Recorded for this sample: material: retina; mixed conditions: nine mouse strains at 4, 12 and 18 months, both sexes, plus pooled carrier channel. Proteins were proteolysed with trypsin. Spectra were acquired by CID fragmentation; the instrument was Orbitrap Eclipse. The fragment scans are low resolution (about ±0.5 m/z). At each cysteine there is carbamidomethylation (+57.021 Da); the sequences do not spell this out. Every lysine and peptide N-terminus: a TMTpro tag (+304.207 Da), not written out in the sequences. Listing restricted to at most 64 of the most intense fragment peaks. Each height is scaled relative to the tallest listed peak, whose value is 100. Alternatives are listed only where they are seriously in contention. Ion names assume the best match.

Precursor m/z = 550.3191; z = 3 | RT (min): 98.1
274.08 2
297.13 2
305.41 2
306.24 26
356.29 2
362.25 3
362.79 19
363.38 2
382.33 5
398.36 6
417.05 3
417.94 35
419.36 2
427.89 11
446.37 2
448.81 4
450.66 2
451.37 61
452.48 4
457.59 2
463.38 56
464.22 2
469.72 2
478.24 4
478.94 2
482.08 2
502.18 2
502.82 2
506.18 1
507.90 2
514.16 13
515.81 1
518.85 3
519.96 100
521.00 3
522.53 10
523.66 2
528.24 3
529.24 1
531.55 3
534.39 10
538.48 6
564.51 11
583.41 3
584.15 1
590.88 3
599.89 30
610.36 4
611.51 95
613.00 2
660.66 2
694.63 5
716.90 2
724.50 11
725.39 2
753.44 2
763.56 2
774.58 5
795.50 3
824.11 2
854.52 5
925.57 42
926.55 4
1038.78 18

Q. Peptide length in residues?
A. It contains 8 residues.

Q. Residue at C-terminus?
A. Lysine [K].

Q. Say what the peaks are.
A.
m/z 451.37: y_1
m/z 611.51: y_2
m/z 306.24: y_2^2
m/z 724.50: y_3
m/z 362.79: y_3^2
m/z 795.50: y_4
m/z 398.36: y_4^2
m/z 478.24: y_5^2
m/z 531.55: b_2
m/z 694.63: b_3
m/z 854.52: b_4
m/z 427.89: b_4^2
m/z 925.57: b_5
m/z 463.38: b_5^2
m/z 1038.78: b_6
m/z 519.96: b_6^2
m/z 599.89: b_7^2
m/z 590.88: b_7-H2O^2
m/z 452.48: y_1 M+1
m/z 725.39: y_3 M+1
m/z 926.55: b_5 M+1

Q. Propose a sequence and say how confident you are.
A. LLYCALCK
How sure: 99%

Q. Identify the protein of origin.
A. Zinc finger protein 385A (Znf385a, Q8VD12), residues 200 to 207; the same sequence is also encoded elsewhere (other genes: 1).

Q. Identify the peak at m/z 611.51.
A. m/z 611.51, ion y_2, the last 2 residues (CK), charge 1+.

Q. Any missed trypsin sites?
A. No.

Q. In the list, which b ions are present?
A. b2, b3, b4, b5, b6 and b7.